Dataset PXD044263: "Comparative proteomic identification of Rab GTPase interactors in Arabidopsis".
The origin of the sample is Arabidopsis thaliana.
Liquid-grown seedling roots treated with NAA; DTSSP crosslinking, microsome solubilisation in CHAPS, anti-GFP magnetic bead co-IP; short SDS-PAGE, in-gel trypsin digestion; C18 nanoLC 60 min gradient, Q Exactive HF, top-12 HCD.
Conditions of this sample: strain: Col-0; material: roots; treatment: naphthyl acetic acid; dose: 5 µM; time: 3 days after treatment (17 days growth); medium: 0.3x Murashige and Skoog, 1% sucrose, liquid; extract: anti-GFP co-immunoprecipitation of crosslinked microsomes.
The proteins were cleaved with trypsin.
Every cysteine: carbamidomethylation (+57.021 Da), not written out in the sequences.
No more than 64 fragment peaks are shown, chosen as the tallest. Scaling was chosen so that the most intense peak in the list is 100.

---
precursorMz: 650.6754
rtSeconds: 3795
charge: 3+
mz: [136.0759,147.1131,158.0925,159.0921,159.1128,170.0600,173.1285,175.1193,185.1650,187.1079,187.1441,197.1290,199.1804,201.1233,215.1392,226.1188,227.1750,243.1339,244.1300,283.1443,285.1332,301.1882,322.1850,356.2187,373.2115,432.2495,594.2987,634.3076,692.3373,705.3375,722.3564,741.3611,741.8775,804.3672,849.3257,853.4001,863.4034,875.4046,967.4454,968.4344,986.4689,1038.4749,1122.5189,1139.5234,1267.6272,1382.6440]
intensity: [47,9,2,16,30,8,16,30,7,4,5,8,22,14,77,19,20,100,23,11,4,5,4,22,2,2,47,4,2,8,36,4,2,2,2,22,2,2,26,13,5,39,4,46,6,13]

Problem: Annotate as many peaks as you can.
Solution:
- 175.1193: y1+ +R
- 322.1850: y2+ +F
- 594.2987: y5+ +GNT
- 722.3564: y6+ +Q
- 853.4001: y7+ +M
- 967.4454: y8+ +N
- 1038.4749: y9+ +A
- 1139.5234: y10+ +T
- 1267.6272: y11+ +K
- 634.3076: y11++
- 1382.6440: y12+ +D
- 741.3611: y13++ +V
- 243.1339: b2+ +LE
- 356.2187: b3+ +L
- 158.0925: y1-NH3+
- 705.3375: y6-NH3+
- 215.1392: a2+
- 199.1804: internal LL-CO
- 227.1750: internal LL
- 244.1300: internal DK
- 301.1882: internal KTA

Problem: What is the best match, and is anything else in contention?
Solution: LELLVDKTANMQGNTFR
Probability: 99%
Runners-up: none in contention

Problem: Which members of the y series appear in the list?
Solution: y1, y2, y5, y6, y7, y8, y9, y10, y11, y12 and y13.